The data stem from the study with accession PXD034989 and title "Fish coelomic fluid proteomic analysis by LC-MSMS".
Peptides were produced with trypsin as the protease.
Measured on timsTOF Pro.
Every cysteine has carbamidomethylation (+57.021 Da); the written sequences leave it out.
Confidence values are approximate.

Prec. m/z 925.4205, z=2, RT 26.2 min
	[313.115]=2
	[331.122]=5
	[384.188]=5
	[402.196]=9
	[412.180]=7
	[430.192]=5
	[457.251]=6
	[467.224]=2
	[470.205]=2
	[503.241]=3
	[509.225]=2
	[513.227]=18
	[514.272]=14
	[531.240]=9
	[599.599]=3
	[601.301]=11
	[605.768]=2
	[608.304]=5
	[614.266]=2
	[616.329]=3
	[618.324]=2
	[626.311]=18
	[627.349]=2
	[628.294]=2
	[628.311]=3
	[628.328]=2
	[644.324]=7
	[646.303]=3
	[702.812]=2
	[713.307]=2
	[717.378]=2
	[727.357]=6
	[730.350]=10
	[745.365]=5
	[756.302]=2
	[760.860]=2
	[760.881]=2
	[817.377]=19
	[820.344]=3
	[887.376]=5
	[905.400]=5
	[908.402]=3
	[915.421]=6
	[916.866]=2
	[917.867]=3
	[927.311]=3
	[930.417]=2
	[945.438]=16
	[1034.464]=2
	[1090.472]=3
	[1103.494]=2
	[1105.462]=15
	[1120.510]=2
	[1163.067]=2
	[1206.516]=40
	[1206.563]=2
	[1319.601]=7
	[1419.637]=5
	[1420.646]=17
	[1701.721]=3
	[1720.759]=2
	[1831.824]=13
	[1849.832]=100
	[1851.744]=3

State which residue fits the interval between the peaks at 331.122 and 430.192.
Gap of 99.070 observed, consistent with residue mass 99.068 for valine (V).

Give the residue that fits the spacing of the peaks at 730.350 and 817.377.
Observed difference: 87.027. Matching residue: serine (S). Residue mass: 87.032.

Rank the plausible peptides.
1. AGDSVTITCQSESGPQGR, 99%

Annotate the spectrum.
{"parent": 1849.832, "y11": 1206.516, "y8": 817.377, "b7-H2O": 626.311, "b6-H2O": 513.227, "y13": 1420.646, "y9": 945.438, "y10": 1105.462, "y5": 514.272, "y6": 601.301, "y7": 730.350, "b6": 531.240, "a5": 402.196, "b7": 644.324, "y12": 1319.601, "b5-H2O": 412.180, "y4": 457.251, "b8-H2O": 727.357, "b9": 905.400, "b4": 331.122, "b5": 430.192, "b8": 745.365, "a7": 616.329, "a6": 503.241, "a8": 717.378, "b4-H2O": 313.115}

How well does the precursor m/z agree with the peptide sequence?
From the calculated m/z, 925.4209, an error of -0.4 ppm follows.

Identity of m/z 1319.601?
The ion at m/z 1319.601 is y12, corresponding to the last 12 residues (ITCQSESGPQGR), charge 1+.

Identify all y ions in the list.
y4, y5, y6, y7, y8, y9, y10, y11, y12 and y13.